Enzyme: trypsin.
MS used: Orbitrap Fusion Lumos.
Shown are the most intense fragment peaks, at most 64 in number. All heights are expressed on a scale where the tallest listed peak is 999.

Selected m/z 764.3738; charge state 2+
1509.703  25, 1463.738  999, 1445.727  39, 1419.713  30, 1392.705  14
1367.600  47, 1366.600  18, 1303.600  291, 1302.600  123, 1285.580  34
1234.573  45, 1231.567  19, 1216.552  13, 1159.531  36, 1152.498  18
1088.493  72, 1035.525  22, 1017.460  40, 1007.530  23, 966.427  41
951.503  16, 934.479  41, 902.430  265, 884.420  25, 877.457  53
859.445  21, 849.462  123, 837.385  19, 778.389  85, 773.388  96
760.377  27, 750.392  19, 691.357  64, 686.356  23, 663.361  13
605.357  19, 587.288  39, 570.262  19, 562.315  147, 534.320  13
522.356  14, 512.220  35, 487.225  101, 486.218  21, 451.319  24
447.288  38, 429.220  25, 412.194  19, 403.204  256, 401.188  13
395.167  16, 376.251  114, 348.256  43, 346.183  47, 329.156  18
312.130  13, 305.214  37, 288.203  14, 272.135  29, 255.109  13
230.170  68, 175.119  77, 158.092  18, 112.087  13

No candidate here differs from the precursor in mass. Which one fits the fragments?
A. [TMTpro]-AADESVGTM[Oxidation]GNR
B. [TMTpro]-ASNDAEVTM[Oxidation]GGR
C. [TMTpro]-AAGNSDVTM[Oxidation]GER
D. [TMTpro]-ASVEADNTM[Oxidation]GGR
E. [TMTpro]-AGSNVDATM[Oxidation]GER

Result: A, [TMTpro]-AADESVGTM[Oxidation]GNR. Matches (b and y ions) = 13 for A, 3 for B, 4 for C, 4 for D and 3 for E.

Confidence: 0.99
Identified fragments:
  175.119 y1
  346.183 y3
  837.385 y8
  966.427 y9
  1152.498 y11
  376.251 b1
  447.288 b2
  562.315 b3
  691.357 b4
  778.389 b5
  877.457 b6
  934.479 b7
  1035.525 b8
  158.092 y1-NH3
  272.135 y2-NH3
  329.156 y3-NH3
  429.220 y4-CH4SO
  587.288 y6-CH4SO
  686.356 y7-CH4SO
  773.388 y8-CH4SO
  902.430 y9-CH4SO
  1017.460 y10-CH4SO
  1088.493 y11-CH4SO
  760.377 b5-H2O
  859.445 b6-H2O
  348.256 a1
  534.320 a3
  663.361 a4
  750.392 a5
  849.462 a6
  1007.530 a8
  112.087 Imm-R-NH3
  305.214 intact tag